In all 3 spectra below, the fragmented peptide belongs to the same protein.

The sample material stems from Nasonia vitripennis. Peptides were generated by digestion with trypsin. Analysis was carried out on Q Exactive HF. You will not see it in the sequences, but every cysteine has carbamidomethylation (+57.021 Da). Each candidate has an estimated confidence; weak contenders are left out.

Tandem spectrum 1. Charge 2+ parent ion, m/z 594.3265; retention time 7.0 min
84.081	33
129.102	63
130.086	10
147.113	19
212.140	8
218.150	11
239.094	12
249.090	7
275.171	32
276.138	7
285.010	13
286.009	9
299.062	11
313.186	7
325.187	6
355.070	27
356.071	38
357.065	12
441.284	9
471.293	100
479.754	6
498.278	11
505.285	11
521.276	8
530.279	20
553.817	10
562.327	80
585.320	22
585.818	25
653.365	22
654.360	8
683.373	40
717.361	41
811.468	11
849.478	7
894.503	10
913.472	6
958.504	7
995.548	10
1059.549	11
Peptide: KTM[+15.9949]KPDPVGAK (prob. 0.99)
Identified fragments: y5 = 471.293 | precursor-CH4SO^2+ = 562.327 | y1-H2O = 129.102 | b6 = 717.361 | y7 = 683.373 | imm(K-NH3) = 84.081 | y3 = 275.171 | precursor-NH3^2+ = 585.818 | precursor-H2O^2+ = 585.320 | b6-CH4SO = 653.365 | y10^2+ = 530.279 | y1 = 147.113 | b4 = 505.285 | y8 = 811.468 | y10 = 1059.549 | y2 = 218.150 | y10-CH4SO^2+ = 498.278 | y9-CH4SO = 894.503 | y1-NH3 = 130.086 | y10-CH4SO = 995.548 | b4-CH4SO = 441.284 | b2-H2O = 212.140 | b10^2+ = 521.276 | b3-CH4SO = 313.186 | int. M[+15.9949]K = 276.138 | y9 = 958.504 | int. TM[+15.9949] = 249.090 | y9^2+ = 479.754 | int. PVGA = 325.187

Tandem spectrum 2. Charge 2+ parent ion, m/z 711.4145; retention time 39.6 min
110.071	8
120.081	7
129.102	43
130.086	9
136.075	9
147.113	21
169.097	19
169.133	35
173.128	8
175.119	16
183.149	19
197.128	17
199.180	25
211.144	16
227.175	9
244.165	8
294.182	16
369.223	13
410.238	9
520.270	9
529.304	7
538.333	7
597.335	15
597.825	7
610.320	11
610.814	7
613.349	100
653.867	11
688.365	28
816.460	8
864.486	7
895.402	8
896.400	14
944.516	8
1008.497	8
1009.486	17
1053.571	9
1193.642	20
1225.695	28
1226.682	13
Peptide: PVPAIQKPAPEFK (prob. 0.99)
Identified fragments: y11^2+ = 613.349 | y1-H2O = 129.102 | a2 = 169.133 | y6 = 688.365 | y11 = 1225.695 | y1 = 147.113 | int. PA = 169.097 | b2 = 197.128 | b3 = 294.182 | int. PAIQ = 410.238 | y1-NH3 = 130.086 | y8 = 944.516 | y7 = 816.460 | int. PAIQK = 538.333 | y9^2+ = 529.304 | imm(F) = 120.081

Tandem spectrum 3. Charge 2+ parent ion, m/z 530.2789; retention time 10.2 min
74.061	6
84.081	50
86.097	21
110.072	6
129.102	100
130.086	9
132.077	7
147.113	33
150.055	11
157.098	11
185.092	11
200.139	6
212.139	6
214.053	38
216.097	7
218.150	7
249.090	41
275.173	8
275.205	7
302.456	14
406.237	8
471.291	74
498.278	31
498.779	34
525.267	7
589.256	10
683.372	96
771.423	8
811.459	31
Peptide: TM[+15.9949]KPDPVGAK (prob. 0.99)
Identified fragments: y1-H2O = 129.102 | y7 = 683.372 | y5 = 471.291 | imm(K-NH3) = 84.081 | b2 = 249.090 | precursor-CH4SO^2+ M+1 = 498.779 | y1 = 147.113 | precursor-CH4SO^2+ = 498.278 | y8 = 811.459 | b2-CH4SO = 185.092 | int. VG = 157.098 | b5 = 589.256 | y1-NH3 = 130.086 | y8^2+ = 406.237 | y3 = 275.173 | y2 = 218.150 | b5-CH4SO = 525.267 | y2-H2O = 200.139 | a1 = 74.061

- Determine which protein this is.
  thioredoxin-dependent peroxiredoxin (100116729, A0A7M7LLE0).

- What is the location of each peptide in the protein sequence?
  PVPAIQKPAPEFK (2-14), KTMKPDPVGAK (179-189), TMKPDPVGAK (180-189).

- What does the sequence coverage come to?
  24 of 195 amino acid residues (12%).